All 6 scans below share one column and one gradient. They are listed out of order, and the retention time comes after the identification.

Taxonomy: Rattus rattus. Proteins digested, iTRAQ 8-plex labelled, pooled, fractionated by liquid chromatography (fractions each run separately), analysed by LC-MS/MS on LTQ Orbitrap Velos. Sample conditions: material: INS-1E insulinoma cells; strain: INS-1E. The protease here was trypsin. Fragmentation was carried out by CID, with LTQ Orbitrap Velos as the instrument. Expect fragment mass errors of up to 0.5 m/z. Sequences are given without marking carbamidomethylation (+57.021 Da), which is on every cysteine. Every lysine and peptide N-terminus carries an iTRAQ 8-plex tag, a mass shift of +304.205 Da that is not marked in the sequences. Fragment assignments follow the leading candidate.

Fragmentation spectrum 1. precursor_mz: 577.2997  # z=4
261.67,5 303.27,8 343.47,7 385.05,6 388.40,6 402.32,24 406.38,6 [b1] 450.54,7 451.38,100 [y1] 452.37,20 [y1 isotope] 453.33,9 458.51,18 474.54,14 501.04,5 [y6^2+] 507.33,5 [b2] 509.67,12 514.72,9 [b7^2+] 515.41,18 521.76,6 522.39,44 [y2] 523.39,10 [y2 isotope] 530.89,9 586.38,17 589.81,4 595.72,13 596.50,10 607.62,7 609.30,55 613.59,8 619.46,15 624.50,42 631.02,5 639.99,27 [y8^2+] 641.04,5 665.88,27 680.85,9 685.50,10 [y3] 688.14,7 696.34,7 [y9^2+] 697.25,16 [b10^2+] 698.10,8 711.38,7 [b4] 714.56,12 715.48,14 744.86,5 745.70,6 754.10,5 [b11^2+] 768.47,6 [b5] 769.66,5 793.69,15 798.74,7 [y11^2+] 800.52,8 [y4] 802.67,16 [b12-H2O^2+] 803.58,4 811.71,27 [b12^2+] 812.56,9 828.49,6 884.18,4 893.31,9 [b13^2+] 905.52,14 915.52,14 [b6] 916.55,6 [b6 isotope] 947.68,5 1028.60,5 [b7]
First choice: TTGFGM[Oxidation]IYDSLDYAK (0.99)
RT: 71.8 min

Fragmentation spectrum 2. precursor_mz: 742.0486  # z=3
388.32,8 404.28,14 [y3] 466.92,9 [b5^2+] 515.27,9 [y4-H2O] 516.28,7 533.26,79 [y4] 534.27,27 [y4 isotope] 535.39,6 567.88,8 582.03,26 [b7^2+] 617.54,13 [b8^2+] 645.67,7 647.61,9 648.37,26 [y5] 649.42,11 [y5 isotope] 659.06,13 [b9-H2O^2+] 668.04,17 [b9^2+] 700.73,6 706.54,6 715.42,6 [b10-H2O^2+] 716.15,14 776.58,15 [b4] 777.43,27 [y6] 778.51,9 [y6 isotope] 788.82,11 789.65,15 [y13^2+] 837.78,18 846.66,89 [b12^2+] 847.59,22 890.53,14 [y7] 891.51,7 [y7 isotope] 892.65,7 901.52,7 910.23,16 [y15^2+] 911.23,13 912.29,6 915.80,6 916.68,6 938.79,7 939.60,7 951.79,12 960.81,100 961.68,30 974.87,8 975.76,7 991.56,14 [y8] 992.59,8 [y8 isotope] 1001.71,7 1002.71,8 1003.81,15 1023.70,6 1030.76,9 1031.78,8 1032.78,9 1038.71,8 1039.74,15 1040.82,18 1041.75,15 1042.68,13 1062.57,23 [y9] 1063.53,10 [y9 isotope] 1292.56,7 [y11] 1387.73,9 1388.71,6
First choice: TQLERTEATLEDEQTR (0.99)
RT: 53.1 min

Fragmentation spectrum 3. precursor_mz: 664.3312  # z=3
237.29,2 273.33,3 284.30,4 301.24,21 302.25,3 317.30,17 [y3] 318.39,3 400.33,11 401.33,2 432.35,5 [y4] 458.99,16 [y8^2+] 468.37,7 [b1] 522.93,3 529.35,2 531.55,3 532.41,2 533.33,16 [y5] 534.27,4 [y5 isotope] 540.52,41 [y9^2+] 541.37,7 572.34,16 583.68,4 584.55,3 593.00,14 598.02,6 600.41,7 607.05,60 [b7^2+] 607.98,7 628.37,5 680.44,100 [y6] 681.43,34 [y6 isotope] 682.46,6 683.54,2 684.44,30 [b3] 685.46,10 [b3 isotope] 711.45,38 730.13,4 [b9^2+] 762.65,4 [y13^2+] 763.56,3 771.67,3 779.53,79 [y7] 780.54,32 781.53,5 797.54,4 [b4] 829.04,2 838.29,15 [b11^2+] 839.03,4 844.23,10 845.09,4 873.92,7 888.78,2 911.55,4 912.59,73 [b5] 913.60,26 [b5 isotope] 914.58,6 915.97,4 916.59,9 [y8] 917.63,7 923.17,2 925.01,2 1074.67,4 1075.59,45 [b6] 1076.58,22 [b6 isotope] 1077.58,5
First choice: YTDIDYHVFTDAAR (0.99)
RT: 65.9 min

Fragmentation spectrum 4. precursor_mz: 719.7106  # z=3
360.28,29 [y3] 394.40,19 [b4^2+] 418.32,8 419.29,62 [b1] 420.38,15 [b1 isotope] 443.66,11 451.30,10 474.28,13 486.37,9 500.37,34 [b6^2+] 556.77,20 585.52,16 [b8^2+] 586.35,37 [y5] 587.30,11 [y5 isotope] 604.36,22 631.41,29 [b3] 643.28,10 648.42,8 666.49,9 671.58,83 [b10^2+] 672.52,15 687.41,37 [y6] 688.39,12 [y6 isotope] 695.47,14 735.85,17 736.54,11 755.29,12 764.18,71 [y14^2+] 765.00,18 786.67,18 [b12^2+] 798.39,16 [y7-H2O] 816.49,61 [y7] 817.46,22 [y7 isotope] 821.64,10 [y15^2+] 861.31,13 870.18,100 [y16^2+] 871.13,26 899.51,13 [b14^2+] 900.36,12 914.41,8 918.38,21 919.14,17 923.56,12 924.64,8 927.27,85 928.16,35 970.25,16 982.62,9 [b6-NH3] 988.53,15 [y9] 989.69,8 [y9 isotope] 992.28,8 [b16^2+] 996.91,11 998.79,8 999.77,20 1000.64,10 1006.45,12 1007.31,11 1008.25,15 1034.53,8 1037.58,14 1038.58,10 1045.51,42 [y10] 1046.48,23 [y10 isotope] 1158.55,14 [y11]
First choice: NPDRVLIGGDETPEGQR (0.99)
RT: 44.8 min

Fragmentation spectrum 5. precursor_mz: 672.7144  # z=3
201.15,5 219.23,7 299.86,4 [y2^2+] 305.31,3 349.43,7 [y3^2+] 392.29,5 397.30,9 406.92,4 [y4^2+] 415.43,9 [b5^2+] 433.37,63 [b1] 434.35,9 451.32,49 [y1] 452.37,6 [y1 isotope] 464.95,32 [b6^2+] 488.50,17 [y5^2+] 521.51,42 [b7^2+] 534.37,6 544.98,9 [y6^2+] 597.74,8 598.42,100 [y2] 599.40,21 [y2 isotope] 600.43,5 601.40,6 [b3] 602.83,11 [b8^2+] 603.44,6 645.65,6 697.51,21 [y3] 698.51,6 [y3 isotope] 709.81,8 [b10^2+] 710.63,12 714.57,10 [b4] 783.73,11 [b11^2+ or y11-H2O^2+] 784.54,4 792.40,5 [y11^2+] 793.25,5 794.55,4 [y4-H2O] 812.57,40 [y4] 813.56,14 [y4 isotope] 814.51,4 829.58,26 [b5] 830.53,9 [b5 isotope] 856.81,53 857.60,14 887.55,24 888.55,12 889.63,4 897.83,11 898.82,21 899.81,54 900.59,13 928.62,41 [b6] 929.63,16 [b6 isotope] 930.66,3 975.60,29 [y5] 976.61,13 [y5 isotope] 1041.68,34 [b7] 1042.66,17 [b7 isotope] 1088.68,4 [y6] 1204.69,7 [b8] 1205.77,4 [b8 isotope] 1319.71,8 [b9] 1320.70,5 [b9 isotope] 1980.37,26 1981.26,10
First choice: QPALDVLYDVM[Oxidation]K (0.99)
RT: 71.2 min

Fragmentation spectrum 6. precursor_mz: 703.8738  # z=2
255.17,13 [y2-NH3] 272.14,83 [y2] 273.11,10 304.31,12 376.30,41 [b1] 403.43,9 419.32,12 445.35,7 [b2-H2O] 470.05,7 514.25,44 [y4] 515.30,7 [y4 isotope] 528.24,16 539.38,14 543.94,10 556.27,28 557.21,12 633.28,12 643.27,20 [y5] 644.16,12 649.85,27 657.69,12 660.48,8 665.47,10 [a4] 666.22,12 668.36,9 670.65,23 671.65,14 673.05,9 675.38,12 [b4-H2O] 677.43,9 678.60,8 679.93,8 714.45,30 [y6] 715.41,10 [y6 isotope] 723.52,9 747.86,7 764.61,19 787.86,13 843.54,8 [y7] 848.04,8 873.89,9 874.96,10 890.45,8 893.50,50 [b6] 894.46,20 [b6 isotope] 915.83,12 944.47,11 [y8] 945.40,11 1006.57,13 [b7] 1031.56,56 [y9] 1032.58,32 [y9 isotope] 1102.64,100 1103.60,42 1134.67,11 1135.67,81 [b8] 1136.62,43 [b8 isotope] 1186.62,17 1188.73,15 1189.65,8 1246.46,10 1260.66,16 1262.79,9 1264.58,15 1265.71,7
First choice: ASTEAELEPR (0.99)
RT: 30.5 min